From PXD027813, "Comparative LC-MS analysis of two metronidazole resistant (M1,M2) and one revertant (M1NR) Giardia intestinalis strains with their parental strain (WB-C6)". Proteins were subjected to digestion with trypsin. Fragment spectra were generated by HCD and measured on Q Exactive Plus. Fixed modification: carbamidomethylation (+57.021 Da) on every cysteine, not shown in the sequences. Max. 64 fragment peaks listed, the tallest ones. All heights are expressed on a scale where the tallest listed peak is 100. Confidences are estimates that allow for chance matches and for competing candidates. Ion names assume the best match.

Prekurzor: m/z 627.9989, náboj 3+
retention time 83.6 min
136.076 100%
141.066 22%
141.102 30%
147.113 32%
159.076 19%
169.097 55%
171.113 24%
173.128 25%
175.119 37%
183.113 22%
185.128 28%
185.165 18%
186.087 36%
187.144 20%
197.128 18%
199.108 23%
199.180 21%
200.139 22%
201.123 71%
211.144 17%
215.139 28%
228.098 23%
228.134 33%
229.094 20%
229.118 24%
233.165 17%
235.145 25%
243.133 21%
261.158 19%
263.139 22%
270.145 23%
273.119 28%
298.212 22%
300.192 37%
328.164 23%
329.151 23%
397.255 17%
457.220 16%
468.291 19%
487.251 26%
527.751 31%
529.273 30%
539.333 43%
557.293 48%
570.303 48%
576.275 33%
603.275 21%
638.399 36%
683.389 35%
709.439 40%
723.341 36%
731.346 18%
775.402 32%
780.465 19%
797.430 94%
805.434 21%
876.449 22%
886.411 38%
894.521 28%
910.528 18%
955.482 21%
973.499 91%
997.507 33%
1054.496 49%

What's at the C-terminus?
K, lysine.

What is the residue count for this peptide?
A total of 20 residues.

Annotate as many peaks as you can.
147.11: y1 +K, 397.26: y3 +HL, 468.29: y4 +A, 539.33: y5 +A, 638.40: y6 +V, 709.44: y7 +A, 780.47: y8 +A, 894.52: y9 +N, 805.43: y16(2+), 186.09: b3 +GGA, 273.12: b4 +S

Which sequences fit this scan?
GGASPATFADLNAAVAAHLK
Match confidence: high, 99%

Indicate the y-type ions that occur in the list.
y1, y3, y4, y5, y6, y7, y8, y9 and y16.